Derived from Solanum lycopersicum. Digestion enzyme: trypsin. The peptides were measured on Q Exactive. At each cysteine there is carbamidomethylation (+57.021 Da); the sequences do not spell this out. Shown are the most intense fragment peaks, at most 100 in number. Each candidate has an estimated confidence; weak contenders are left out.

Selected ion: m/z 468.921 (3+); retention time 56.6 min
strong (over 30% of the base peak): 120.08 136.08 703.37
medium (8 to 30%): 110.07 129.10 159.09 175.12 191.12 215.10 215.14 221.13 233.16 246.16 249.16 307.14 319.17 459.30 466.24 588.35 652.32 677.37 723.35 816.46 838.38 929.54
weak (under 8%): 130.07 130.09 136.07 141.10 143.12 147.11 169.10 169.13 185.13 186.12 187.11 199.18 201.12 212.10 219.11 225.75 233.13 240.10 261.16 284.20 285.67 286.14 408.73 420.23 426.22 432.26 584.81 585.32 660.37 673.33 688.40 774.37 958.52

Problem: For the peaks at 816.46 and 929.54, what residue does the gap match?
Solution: Taking the difference yields 113.08, in agreement with leucine or isoleucine (L/I), residue mass 113.08.

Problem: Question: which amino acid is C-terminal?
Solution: R, arginine.

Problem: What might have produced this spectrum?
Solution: AFQELIDEGKVR
Posterior probability: 99%

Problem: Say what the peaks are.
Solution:
| m/z | ion |
|---|---|
| 120.08 | F immonium |
| 175.12 | y1 |
| 186.12 | int. GK |
| 191.12 | a2 |
| 219.11 | b2 |
| 285.67 | y5-18(2+) |
| 319.17 | a3 |
| 408.73 | y7(2+) |
| 459.30 | y4 |
| 584.81 | y10-18(2+) |
| 585.32 | y10-17(2+) |
| 588.35 | y5 |
| 703.37 | y6 |
| 816.46 | y7 |
| 929.54 | y8 |
Likely co-fragmented peptide: VDAWFGSR/2 at m/z 469.23, with b2 215.10, b3 286.14, y4 466.24, y5 652.32, y6 723.35, y7 838.38